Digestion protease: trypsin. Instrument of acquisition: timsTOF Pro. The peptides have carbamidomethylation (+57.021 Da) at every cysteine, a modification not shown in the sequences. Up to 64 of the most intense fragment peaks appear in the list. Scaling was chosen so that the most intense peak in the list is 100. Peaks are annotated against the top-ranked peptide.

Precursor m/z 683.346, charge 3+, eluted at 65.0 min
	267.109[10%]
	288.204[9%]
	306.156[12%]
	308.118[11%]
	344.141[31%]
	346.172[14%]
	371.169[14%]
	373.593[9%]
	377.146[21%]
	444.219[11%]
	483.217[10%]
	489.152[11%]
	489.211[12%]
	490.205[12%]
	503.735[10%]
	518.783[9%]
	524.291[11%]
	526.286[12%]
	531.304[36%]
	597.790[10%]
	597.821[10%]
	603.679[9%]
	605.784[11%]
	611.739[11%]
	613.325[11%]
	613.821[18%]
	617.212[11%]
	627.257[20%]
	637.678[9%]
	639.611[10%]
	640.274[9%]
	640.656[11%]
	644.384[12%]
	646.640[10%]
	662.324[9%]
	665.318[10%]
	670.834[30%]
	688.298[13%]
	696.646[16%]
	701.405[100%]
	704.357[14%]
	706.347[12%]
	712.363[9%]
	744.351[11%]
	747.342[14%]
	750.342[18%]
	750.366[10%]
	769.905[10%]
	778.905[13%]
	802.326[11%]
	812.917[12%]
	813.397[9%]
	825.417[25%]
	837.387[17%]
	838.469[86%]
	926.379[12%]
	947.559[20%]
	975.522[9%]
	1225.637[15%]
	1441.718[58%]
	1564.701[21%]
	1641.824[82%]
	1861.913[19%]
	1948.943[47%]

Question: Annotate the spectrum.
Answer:
* 288.204 = y2
* 526.286 = y9^2+
* 531.304 = y4
* 613.325 = y11^2+
* 644.384 = y5
* 662.324 = y12-17^2+
* 670.834 = y12^2+
* 701.405 = y6
* 712.363 = y13-18^2+
* 750.366 = b15-18^2+
* 812.917 = y15-17^2+
* 838.469 = y7
* 1225.637 = y11
* 1441.718 = y13
* 1641.824 = y15
* 1861.913 = y17
* 1948.943 = y18

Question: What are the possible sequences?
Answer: VSGYSLTDSSNVHGIGWIR (confidence 99%)

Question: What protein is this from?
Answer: Ig-like domain-containing protein (A0A8C7Q1G7, Oncorhynchus mykiss), residues 24 to 42.

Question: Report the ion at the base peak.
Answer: The m/z 701.405 peak is y6, meaning the last 6 residues (GIGWIR), charge 1+.